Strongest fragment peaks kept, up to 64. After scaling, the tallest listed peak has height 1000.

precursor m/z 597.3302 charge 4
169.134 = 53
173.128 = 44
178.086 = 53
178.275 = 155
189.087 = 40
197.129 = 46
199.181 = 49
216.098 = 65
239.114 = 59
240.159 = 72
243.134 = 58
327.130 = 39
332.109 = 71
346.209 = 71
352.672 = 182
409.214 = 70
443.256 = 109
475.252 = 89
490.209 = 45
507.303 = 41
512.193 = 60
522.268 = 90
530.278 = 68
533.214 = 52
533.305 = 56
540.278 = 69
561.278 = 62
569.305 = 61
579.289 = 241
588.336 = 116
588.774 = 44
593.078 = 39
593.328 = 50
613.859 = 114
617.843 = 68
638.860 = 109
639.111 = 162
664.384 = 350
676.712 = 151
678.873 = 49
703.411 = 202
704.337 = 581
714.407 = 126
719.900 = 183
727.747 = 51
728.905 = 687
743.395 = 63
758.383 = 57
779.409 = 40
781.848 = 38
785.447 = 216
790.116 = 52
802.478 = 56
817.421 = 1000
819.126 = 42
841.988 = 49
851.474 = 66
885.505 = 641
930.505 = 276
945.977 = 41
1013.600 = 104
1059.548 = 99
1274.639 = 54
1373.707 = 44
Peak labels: none
Candidate: no reliable match
Measured neutral mass: 2385.292 Da

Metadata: The protein sample was treated with trypsin for digestion. Instrument: Orbitrap Fusion Lumos.